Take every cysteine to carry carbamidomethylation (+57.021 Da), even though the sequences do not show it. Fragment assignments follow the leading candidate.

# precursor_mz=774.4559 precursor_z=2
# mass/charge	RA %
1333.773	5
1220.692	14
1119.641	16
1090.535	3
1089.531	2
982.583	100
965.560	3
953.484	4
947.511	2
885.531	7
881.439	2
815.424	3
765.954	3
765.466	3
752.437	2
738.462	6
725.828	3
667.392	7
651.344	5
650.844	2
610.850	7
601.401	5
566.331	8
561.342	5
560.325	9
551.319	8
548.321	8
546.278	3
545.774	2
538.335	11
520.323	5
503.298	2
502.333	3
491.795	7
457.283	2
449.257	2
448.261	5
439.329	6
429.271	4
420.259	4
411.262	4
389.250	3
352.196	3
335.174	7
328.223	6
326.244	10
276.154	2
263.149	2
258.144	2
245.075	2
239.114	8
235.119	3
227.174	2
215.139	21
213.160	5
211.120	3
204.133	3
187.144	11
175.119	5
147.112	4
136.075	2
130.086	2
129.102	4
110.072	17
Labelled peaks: 175.119 y_1 +R, 389.250 y_3 +TL, 502.333 y_4 +I, 601.401 y_5 +V, 738.462 y_6 +H, 885.531 y_7 +F, 982.583 y_8 +P, 491.795 y_8^2, 1119.641 y_9 +H, 560.325 y_9^2, 1220.692 y_10 +T, 610.850 y_10^2, 1333.773 y_11 +I, 667.392 y_11^2, 215.139 b_2 +TL, 328.223 b_3 +I, 429.271 b_4 +T, 566.331 b_5 +H, 947.511 b_8 +PFH, 965.560 y_8-NH3, 551.319 y_9-H2O^2, 411.262 b_4-H2O, 548.321 b_5-H2O, 187.144 a_2, 538.335 a_5, 211.120 TH-CO internal, 213.160 VI internal, 227.174 LI internal, 235.119 HP internal, 239.114 TH internal, 352.196 ITH internal, 110.072 imm. H
Interpretation: TLITHPFHVITLR
Confidence: secure
Other candidates: none
Modified residues: none
Elemental formula: C73H118N20O17
Monoisotopic mass: 1546.8984 Da
Mass error: -0.7 ppm
Share of listed intensity explained: 75%
Cleavages seen: 10 of 12
Protein match: Mitochondrial carrier homolog 2 (MTCH2, Q9Y6C9)
Observed mass: 1546.897 Da
Order taken from the database: T1-L2, T11-L12

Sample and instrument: Source species: Homo sapiens. Experimental condition: run type: fraction series; strain: Hep3B; material: cells; health: hepatocellular carcinoma; method: Q Exactive, data-dependent LC-MS/MS; fraction: fraction 20. The spectra were recorded with HCD fragmentation.